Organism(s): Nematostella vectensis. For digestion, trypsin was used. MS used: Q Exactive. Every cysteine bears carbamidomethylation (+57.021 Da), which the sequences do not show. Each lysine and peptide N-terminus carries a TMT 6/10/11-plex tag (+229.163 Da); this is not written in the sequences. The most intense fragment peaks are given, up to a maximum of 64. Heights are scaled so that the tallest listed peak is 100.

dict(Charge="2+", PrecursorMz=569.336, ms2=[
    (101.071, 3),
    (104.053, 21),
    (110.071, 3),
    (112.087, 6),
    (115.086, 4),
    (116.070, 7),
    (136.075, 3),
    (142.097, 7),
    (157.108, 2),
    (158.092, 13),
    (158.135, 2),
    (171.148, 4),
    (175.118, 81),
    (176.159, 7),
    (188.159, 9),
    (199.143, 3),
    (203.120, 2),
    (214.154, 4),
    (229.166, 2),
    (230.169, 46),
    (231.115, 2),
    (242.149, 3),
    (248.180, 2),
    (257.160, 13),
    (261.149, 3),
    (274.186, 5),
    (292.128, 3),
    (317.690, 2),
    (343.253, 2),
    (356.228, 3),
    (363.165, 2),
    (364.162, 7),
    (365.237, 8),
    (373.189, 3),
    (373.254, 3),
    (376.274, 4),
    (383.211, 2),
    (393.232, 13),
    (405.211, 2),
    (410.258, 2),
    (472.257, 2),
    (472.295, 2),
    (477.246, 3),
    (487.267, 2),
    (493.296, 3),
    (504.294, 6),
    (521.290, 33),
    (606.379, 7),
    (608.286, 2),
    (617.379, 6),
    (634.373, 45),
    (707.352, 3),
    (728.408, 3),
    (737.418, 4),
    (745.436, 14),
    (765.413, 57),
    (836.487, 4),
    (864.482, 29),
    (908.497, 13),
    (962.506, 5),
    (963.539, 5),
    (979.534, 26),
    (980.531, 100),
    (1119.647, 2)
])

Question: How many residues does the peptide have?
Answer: Peptide length = 7 residues.

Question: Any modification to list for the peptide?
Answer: Nope.

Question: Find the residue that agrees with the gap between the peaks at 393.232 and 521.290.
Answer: Observed difference: 128.058. Matching residue: glutamine (Q). Residue mass: 128.059.

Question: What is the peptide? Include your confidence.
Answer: {"YQIMVVR": "99%"}

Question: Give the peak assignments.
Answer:
- 101.071: immonium Q
- 104.053: immonium M
- 112.087: immonium R-NH3
- 136.075: immonium Y
- 157.108: y1-H2O+
- 158.092: y1-NH3+
- 171.148: internal VV-CO
- 175.118: y1+
- 199.143: internal VV
- 203.120: internal MV-CO
- 214.154: internal QI-CO
- 230.169: tag ion
- 231.115: internal MV
- 242.149: internal QI
- 257.160: y2-NH3+
- 274.186: y2+
- 356.228: y3-NH3+
- 365.237: a1+
- 373.189: internal QIM
- 373.254: y3+
- 393.232: b1+
- 472.257: internal QIMV
- 487.267: y4-NH3+
- 493.296: a2+
- 504.294: y4+
- 521.290: b2+
- 606.379: a3+
- 617.379: y5+
- 634.373: b3+
- 728.408: y6-NH3+
- 737.418: a4+
- 745.436: y6+
- 765.413: b4+
- 836.487: a5+
- 864.482: b5+

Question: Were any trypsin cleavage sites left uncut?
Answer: The peptide contains none.

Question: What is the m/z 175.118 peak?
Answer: The peak at m/z 175.118 is the ion y1+, which here means the last residue (R), charge 1+.

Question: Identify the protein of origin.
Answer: T-complex protein 1 subunit theta (NEMVEDRAFT_v1g244189, A7SBU6), residues 307 to 313.

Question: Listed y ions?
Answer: y1, y2, y3, y4, y5 and y6.